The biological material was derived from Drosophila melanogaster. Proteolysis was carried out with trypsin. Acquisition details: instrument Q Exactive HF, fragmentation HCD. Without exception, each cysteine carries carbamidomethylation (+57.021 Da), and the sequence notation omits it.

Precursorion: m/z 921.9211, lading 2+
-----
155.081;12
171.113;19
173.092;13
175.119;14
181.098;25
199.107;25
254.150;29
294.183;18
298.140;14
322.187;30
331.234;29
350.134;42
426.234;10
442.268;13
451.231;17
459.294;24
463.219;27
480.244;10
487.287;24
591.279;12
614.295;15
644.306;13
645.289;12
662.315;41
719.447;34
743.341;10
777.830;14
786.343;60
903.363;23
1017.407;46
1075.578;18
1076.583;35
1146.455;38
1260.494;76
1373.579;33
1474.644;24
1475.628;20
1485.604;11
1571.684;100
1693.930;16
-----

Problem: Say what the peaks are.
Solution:
155.081,b2-H2O
171.113,int(PT-CO)
173.092,b2
175.119,y1
181.098,int(PT-H2O)
199.107,int(PT)
254.150,b3-H2O
322.187,y2
426.234,int(PTLN)
451.231,y3
614.295,y4
743.341,y5
777.830,y12-NH3++
786.343,y12++
903.363,y6
1017.407,y7
1146.455,y8
1260.494,y9
1373.579,y10
1474.644,y11
1571.684,y12

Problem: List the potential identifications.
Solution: ATVPTLNENCEYEFR
ID confidence: 99%

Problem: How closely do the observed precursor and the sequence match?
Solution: m/z (calc) = 921.9200; error = +1.2 ppm.

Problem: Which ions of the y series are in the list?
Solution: y1, y2, y3, y4, y5, y6, y7, y8, y9, y10, y11 and y12.

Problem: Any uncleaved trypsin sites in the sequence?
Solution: The peptide contains none.

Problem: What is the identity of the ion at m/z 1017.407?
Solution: Ion: y7. m/z: 1017.407. Corresponds to the last 7 residues (NCEYEFR), charge 1+.